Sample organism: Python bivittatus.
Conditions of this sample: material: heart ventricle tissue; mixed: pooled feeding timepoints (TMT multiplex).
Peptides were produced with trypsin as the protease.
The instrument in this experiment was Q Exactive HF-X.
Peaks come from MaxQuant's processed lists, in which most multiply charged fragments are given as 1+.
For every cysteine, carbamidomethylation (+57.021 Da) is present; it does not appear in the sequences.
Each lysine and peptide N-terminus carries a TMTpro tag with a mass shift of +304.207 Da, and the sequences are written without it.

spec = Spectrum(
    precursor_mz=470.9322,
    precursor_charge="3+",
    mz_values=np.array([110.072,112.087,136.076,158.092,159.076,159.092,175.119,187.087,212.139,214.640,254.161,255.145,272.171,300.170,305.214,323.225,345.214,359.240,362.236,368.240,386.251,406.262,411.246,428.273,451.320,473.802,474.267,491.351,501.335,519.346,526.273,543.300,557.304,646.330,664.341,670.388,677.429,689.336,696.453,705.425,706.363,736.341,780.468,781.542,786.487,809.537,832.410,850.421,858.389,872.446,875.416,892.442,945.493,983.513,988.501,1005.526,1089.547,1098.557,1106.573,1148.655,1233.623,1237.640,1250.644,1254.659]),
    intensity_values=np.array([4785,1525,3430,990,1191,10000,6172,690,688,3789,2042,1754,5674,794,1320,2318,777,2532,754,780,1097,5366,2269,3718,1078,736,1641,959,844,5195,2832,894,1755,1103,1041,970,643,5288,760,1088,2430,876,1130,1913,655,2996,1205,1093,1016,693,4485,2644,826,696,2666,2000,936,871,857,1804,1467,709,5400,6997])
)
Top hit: TLWYDRPR
Probability correct: 0.99
Molecular formula: C59[13C]7H100N16[15N]2O16
Precursor mass error: +0.5 ppm
Protein match: CS domain-containing protein (PTGES3L, A0A9F2KUU6)
Location: 8-15
Taxon: Python bivittatus
Identified fragments: y1+ (175.119) | y2+ (272.171) | y3+ (428.273) | y3++ (214.640) | y4+ (543.300) | y5+ (706.363) | y6+ (892.442) | y7+ (1005.526) | b1+ (406.262) | b2+ (519.346) | b3+ (705.425) | b5+ (983.513) | y1-NH3+ (158.092) | y2-H2O+ (254.161) | y2-NH3+ (255.145) | y3-NH3+ (411.246) | y4-NH3+ (526.273) | y5-NH3+ (689.336) | y6-NH3+ (875.416) | y7-NH3+ (988.501) | b2-H2O+ (501.335) | a2+ (491.351) | a3+ (677.429) | int. LW (300.170) | Imm-R-NH3 (112.087) | Imm-Y (136.076) | Imm-W (159.092) | tag ion (305.214)